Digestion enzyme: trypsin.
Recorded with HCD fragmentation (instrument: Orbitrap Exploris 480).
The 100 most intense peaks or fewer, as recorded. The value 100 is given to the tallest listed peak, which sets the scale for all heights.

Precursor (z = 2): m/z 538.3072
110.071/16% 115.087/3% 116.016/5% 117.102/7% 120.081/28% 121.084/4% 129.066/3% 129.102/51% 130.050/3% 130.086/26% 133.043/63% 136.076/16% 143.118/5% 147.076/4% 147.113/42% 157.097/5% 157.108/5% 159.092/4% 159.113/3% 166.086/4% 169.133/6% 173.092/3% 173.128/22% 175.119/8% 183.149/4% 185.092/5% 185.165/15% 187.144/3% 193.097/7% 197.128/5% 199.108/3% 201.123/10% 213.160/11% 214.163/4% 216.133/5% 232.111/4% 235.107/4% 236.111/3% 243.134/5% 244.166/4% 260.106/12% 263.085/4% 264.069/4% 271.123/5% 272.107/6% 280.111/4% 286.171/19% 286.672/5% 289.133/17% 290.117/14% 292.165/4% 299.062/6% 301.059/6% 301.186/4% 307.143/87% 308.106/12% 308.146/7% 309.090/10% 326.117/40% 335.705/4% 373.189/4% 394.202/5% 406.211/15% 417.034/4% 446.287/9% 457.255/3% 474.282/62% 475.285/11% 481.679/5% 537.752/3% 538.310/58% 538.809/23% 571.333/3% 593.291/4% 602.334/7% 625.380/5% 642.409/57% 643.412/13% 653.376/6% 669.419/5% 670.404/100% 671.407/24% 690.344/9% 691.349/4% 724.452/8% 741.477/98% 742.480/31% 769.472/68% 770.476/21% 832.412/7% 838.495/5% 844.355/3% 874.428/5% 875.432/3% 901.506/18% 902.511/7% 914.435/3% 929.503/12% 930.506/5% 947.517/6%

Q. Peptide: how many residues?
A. The peptide has 9 residues.

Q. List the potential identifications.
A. RGIFPVVC(cam)K (0.99)

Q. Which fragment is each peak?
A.
y1 +K 147.113
y2 +C(cam) 307.143
y3 +V 406.211
y5 +PV 602.334
b4 474.282
b5 +P 571.333
b5(2+) 286.171
b6 +V 670.404
b6(2+) 335.705
b7 +V 769.472
b8 +C(cam) 929.503
y1-H2O 129.102
y1-NH3 130.086
y2-H2O 289.133
y2-NH3 290.117
b4-NH3 457.255
b6-NH3 653.376
a4 446.287
a6 642.409
a7 741.477
a8 901.506
p(2+) 538.310
internal PV-CO 169.133
internal PV 197.128
internal VC(cam)-CO 232.111
internal VC(cam) 260.106
F immonium 120.081
C(cam) immonium 133.043
F immonium iso1 121.084
b5(2+) iso1 286.672
y2 iso1 308.146
b4 iso1 475.285
p(2+) iso1 538.809
a6 iso1 643.412
b6 iso1 671.407
a7 iso1 742.480
b7 iso1 770.476
a8 iso1 902.511
b8 iso1 930.506